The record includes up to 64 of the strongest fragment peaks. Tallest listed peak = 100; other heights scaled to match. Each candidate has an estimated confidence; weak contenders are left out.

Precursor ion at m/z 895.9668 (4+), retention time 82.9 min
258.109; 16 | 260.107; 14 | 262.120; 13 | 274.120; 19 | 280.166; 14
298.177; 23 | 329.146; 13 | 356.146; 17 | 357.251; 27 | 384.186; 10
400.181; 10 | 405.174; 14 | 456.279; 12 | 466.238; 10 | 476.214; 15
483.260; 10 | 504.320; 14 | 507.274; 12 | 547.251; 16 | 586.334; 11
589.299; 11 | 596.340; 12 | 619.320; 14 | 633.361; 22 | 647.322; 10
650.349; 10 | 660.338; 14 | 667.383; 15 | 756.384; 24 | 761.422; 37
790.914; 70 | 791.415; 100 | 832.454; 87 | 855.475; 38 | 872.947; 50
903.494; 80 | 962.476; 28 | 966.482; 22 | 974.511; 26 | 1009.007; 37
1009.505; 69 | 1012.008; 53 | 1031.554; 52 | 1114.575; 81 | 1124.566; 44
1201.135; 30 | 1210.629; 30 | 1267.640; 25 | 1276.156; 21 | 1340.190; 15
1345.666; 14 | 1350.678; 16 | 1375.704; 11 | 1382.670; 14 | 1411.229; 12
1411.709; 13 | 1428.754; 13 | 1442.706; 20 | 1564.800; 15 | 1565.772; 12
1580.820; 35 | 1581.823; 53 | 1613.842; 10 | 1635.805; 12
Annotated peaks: 357.251: y3 | 504.320: y4 | 633.361: y5 | 761.422: y6 | 832.454: y7 | 903.494: y8 | 1031.554: y9 | 1350.678: y12 | 1635.805: y15 | 667.383: b7 | 855.475: b17^2 | 507.274: y9-H2O^2 | 650.349: b7-NH3 | 1201.135: b24-H2O^2 | 329.146: internal AQE | 384.186: internal GPTQ | 400.181: internal AAQE | 476.214: internal AQEF | 619.320: internal PHVADV
Best hit: ALGPTQVLLANKDSGFPHVADVSTMQAAQEFIPK [90%]
Modifications: none
Chemical formula: C160H254N42O49S
Theoretical neutral mass: 3579.8396 Da
Matched intensity: 31%
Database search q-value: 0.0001
Taxon: Mus musculus
Observed mass: 3579.838 Da
Order not shown by the fragments: A1-V7, L8-P17, H18-V19, A20-V22, S23-M25, I32-K34

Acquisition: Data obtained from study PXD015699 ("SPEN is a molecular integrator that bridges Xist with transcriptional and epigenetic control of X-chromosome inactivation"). The biological material was derived from Mus musculus. Sample conditions: material: nuclear extract; extract: GFP-trap immunoprecipitate. The digestion used trypsin. Instrument and fragmentation method: Q Exactive HF-X, HCD.